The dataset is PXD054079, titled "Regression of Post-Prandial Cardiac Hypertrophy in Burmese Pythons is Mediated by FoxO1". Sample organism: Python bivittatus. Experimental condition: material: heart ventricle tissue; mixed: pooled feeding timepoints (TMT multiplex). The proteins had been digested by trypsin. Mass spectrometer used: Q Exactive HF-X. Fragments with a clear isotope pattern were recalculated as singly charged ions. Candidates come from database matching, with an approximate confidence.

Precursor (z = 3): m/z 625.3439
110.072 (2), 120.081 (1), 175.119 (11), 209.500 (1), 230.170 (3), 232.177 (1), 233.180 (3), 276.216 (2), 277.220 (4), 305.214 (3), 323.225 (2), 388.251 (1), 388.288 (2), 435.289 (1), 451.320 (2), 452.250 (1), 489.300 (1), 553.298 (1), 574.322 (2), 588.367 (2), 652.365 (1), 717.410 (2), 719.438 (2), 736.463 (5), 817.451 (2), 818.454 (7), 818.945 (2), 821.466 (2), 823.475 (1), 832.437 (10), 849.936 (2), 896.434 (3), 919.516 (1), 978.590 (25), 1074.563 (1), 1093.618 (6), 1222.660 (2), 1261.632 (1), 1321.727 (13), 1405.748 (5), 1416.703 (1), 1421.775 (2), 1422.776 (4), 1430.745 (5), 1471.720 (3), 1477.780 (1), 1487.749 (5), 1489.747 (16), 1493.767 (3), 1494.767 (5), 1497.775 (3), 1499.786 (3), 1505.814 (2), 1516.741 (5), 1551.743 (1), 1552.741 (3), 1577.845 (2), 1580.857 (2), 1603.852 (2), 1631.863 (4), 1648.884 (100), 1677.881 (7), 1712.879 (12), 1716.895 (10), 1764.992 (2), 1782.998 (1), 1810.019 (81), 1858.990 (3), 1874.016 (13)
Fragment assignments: y1 at 175.119, y3 at 736.463, y5 at 978.590, y6 at 1093.618, y7 at 1222.660, y8 at 1321.727, y9 at 1422.776, b1 at 452.250, b2 at 553.298, b3 at 652.365, b5 at 896.434, y3-17 at 719.438, y9-17 at 1405.748, b2-64 at 489.300, b3-64 at 588.367, b4-64 at 717.410, b5-64 at 832.437, b7-64 at 1074.563, parent at 1874.016, tag ion at 305.214
Possible identities:
- (tmtpro)-M(ox)TVEDLEK(tmtpro)ER (prob. 0.99)
Modifications: a TMTpro tag on the N-terminus, oxidation on M1 and a TMTpro tag on K8 | Formula: C67[13C]14H138N16[15N]4O27S | Theoretical neutral mass: 1873.0112 Da | Cleavages seen: 7 of 9 | Source protein: Microtubule-associated protein RP/EB family member 1 (MAPRE1, A0A9F3W0V5) | Taxon: Python bivittatus | Measured neutral mass: 1873.010 Da | Residues whose order the peaks leave open: L6-E7, K8-E9